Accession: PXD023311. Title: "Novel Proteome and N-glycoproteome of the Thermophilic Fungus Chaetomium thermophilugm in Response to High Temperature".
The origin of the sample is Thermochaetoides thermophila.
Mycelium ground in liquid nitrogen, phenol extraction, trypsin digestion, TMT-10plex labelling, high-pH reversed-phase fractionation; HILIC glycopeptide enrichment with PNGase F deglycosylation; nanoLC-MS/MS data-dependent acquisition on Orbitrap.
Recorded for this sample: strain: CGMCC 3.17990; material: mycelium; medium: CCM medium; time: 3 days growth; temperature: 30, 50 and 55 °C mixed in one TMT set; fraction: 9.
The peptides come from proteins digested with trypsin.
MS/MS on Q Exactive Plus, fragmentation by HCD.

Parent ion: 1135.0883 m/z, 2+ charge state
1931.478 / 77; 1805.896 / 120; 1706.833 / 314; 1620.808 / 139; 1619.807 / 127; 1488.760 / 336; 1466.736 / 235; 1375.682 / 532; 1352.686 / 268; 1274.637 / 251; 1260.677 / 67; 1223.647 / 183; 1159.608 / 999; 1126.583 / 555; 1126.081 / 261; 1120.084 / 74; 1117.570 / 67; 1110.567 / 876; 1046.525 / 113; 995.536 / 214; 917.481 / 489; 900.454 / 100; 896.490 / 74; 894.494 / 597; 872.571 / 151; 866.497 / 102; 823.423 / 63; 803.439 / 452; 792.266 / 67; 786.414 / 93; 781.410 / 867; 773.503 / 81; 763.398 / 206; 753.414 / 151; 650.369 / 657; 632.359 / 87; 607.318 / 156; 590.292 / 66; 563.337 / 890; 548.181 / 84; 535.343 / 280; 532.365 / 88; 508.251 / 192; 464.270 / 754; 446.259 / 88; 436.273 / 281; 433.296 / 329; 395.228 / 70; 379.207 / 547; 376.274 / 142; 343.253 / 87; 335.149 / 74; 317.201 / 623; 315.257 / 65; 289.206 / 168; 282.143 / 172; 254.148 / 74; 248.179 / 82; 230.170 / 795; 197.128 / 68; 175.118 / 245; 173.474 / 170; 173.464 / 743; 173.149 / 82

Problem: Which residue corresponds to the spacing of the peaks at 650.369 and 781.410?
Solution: For a gap of 131.041, the match is methionine (M), with residue mass 131.040.

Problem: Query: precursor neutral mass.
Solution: Neutral mass: 2268.162 Da; formula: (m/z − 1.00728) × 2.

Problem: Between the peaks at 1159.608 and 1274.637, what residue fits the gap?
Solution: The interval measures 115.029 and matches aspartate (D), residue mass 115.027.

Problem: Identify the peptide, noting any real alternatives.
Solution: (+229.16)-SFVSMITDLENPVVEGFR 99%

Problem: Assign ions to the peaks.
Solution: y1 (175.12) | internal-PV (197.13) | tag ion (230.17) | a1 (289.21) | b1 (317.20) | y3 (379.21) | a2 (436.27) | b2-H2O (446.26) | b2 (464.27) | y4 (508.25) | a3 (535.34) | b3 (563.34) | y5-NH3 (590.29) | y5 (607.32) | b4-H2O (632.36) | b4 (650.37) | a5 (753.41) | b5-H2O (763.40) | b5 (781.41) | y7-NH3 (786.41) | y7 (803.44) | a6 (866.50) | b6 (894.49) | y8-NH3 (900.45) | y8 (917.48) | b7 (995.54) | y9 (1046.53) | b8 (1110.57) | precursor-H2O^2+ (1126.08) | precursor-NH3^2+ (1126.58) | y10 (1159.61) | b9 (1223.65) | y11 (1274.64) | b10 (1352.69) | y12 (1375.68) | b11 (1466.74) | y13 (1488.76) | y14 (1619.81) | y14 isotope (1620.81) | y15 (1706.83) | y16 (1805.90)

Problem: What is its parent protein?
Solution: Aspartyl-tRNA synthetase-like protein (CTHT_0060810, G0SF50, Chaetomium thermophilum), residues 351 to 368.

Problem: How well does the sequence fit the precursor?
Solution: Calculated m/z 1135.0904 implies an error of -1.9 ppm.

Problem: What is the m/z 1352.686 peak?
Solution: m/z: 1352.686 | Ion: b10 | Description: the first 10 residues (SFVSMITDLE), charge 1+

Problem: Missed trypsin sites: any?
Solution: No.